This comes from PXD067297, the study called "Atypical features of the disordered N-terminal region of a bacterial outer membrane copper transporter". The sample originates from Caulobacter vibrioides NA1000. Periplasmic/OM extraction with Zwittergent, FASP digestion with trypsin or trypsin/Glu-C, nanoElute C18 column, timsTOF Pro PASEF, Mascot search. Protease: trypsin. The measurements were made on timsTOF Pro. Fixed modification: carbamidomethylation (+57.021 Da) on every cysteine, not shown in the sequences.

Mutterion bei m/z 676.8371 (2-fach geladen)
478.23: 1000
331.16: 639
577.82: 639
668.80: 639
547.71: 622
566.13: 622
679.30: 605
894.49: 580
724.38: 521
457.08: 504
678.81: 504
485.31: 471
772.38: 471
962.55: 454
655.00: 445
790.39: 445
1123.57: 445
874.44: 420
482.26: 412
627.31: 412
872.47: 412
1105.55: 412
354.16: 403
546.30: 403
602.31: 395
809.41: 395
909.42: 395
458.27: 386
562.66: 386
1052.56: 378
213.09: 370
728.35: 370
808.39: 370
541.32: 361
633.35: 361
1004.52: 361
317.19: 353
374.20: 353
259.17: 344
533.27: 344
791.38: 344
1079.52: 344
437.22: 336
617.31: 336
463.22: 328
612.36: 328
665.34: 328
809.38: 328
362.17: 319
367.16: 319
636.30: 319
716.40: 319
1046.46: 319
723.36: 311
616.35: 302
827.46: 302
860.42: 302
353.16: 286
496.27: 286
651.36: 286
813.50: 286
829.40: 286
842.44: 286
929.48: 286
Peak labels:
331.16 → y3
463.22 → b4
808.39 → b7
909.42 → b8
1123.57 → b10
213.09 → y2-NH3
872.47 → y8-H2O
790.39 → b7-H2O
1004.52 → b9-H2O
1105.55 → b10-H2O
Proposed peptide: IADYPFTTLTPN
Confidence: 0.75
Could also be: other, 0.25